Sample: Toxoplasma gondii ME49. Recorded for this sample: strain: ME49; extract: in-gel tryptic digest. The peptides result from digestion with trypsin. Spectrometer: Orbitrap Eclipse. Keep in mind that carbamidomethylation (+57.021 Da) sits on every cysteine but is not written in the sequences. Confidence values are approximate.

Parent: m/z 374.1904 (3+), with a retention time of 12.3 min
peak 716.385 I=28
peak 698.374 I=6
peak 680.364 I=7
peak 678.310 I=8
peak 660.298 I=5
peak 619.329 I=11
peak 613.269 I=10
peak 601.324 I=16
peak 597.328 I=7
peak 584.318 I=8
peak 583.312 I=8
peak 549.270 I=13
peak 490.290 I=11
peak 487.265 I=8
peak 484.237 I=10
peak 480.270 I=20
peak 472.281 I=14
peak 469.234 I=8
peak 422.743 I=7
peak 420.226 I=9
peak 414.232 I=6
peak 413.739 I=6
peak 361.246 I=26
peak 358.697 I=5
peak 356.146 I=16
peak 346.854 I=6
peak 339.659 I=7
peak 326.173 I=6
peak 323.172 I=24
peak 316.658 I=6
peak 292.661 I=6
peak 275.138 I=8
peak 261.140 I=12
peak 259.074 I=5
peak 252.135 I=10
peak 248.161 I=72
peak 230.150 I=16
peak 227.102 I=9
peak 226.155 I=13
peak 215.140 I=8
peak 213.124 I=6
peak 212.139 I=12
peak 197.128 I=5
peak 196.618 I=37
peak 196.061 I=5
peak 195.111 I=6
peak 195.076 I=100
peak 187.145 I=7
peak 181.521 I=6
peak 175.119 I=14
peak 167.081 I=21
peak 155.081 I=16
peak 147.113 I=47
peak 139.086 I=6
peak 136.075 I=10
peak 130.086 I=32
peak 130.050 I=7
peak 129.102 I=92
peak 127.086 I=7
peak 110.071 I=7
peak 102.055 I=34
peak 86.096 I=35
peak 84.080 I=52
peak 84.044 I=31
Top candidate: EM(ox)KPEEITK (almost certain)
Explained intensity: 55%
Protein match: Alba 1 (TGME49_221380, S8GTT2)
Fragment assignments: 147.113 = y1; 248.161 = y2; 361.246 = y3; 490.290 = y4; 619.329 = y5; 716.385 = y6; 358.697 = y6++; 422.743 = y7++; 129.102 = y1-H2O; 130.086 = y1-NH3; 230.150 = y2-H2O; 472.281 = y4-H2O; 601.324 = y5-H2O; 698.374 = y6-H2O; 413.739 = y7-H2O++; 414.232 = y7-NH3++; 259.074 = b2-H2O; 613.269 = b5-H2O; 102.055 = a1; 356.146 = internal-PEE; 469.234 = internal-PEEI; 84.044 = immonium E-H2O; 84.080 = immonium K-NH3; 86.096 = immonium L/I